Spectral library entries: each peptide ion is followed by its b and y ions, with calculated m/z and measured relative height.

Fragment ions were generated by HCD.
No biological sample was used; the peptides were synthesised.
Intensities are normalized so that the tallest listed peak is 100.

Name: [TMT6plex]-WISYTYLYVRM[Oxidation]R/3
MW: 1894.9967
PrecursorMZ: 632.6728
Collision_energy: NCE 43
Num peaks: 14
175.119 55 y1
322.154 2 y2
416.250 80 b1
529.334 60 b2
616.366 100 b3
779.429 36 b4
787.932 4 b10²⁺
853.471 5 y6
861.450 3 b11²⁺
880.477 39 b5
1016.535 3 y7
1043.540 10 b6
1156.624 7 b7
1418.756 3 b9

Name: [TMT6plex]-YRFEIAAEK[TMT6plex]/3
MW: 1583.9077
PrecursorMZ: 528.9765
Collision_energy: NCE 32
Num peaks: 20
275.171 26 b2²⁺
288.681 5 y3²⁺
348.705 6 b3²⁺
376.276 63 y1
413.226 100 b4²⁺
469.768 26 b5²⁺
505.318 74 y2
540.806 25 b7²⁺
576.355 88 y3
605.327 28 b8²⁺
647.393 80 y4
696.403 3 b3
760.477 40 y5
825.446 11 b4
889.519 7 y6
938.530 8 b5
1009.567 8 b6
1036.588 7 y7
1080.604 7 b7
1209.646 8 b8

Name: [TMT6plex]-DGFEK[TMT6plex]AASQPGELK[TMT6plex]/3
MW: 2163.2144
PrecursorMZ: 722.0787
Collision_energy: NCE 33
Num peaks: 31
345.197 100 b1
376.276 31 y1
386.742 4 y5²⁺
402.219 2 b2
489.360 18 y2
518.297 7 b5²⁺
549.287 2 b3
553.816 9 b6²⁺
589.335 13 b7²⁺
618.402 4 y3
632.851 11 b8²⁺
675.424 10 y4
678.330 6 b4
696.880 23 b9²⁺
743.953 4 y10²⁺
745.406 1 b10²⁺
772.477 48 y5
773.917 2 b11²⁺
808.475 1 y11²⁺
838.438 6 b12²⁺
882.009 1 y12²⁺
894.980 2 b13²⁺
900.535 3 y6
910.520 22 y13²⁺
987.567 5 y7
1058.604 4 y8
1106.625 2 b6
1129.641 3 y9
1177.662 1 b7
1264.694 1 b8
1392.752 1 b9

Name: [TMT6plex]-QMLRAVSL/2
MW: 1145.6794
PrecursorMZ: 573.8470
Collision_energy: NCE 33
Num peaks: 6
219.134 67 y2
358.229 33 b1
379.731 67 b4²⁺
464.784 67 b6²⁺
489.269 33 b2
508.300 100 b7²⁺

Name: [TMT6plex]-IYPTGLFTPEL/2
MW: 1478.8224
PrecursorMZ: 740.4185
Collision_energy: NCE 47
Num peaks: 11
132.102 6 y1
261.145 5 y2
343.254 100 b1
358.197 24 y3
459.245 1 y4
506.318 93 b2
603.370 3 b3
704.418 15 b4
761.440 57 b5
874.524 13 b6
1021.592 1 b7

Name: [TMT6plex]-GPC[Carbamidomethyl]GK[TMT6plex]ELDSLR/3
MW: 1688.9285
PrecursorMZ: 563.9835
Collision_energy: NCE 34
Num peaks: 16
175.119 40 y1
287.192 10 b1
288.203 4 y2
375.235 79 y3
479.781 10 b5²⁺
490.262 3 y4
544.302 32 b6²⁺
573.838 5 y8²⁺
600.844 10 b7²⁺
603.346 7 y5
653.853 2 y9²⁺
658.358 100 b8²⁺
701.874 26 b9²⁺
702.379 28 y10²⁺
732.389 2 y6
758.416 17 b10²⁺

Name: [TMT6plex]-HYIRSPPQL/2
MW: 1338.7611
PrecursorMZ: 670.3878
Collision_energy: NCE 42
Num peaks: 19
132.102 6 y1
260.160 5 y2
357.213 41 y3
367.229 74 b1
400.242 29 b4²⁺
443.758 8 b5²⁺
454.266 100 y4
487.277 67 y8²⁺
492.285 12 b6²⁺
530.292 67 b2
540.811 10 b7²⁺
541.298 10 y5
604.841 12 b8²⁺
643.377 35 b3
697.399 88 y6
799.478 11 b4
810.483 11 y7
886.510 4 b5
973.547 29 y8

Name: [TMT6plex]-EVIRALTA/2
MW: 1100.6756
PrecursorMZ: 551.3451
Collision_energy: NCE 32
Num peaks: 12
191.103 89 y2
304.187 4 y3
359.213 52 b1
364.237 96 b4²⁺
399.755 30 b5²⁺
456.297 57 b6²⁺
458.281 39 b2
506.821 100 b7²⁺
531.325 12 y5
571.365 31 b3
644.409 18 y6
743.477 40 y7

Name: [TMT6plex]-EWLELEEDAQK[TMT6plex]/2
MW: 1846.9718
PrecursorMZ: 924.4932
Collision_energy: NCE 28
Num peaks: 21
359.213 50 b1
376.276 35 y1
504.334 15 y2
545.292 31 b2
575.371 100 y3
658.376 34 b3
690.398 18 y4
745.390 4 y10²⁺
787.419 39 b4
819.441 24 y5
900.503 25 b5
948.484 26 y6
1029.545 20 b6
1061.568 22 y7
1158.588 11 b7
1190.610 20 y8
1273.615 46 b8
1303.694 17 y9
1344.652 7 b9
1472.711 8 b10
1489.774 15 y10

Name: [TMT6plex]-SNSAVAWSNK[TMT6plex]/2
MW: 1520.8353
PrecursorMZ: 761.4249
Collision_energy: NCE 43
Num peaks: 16
317.202 28 b1
376.276 53 y1
431.245 28 b2
518.277 58 b3
577.351 43 y3
589.314 100 b4
688.383 68 b5
759.420 69 b6
763.430 23 y4
834.467 23 y5
933.536 7 y6
945.499 11 b7
1004.573 3 y7
1032.531 3 b8
1146.574 4 b9
1205.648 2 y9

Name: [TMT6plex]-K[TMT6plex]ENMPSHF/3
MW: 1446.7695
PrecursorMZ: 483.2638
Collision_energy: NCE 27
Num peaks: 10
166.086 11 y1
303.145 12 y2
358.739 4 b2²⁺
390.177 1 y3
415.760 7 b3²⁺
481.281 26 b4²⁺
487.230 3 y4
529.807 5 b5²⁺
573.323 100 b6²⁺
641.853 14 b7²⁺

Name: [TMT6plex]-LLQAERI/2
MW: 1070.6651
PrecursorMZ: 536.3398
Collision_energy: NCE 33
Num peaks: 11
132.102 13 y1
288.203 55 y2
343.254 69 b1
456.338 44 b2
470.793 100 b6²⁺
488.283 13 y4
584.397 63 b3
616.341 32 y5
655.434 57 b4
729.425 57 y6
784.477 77 b5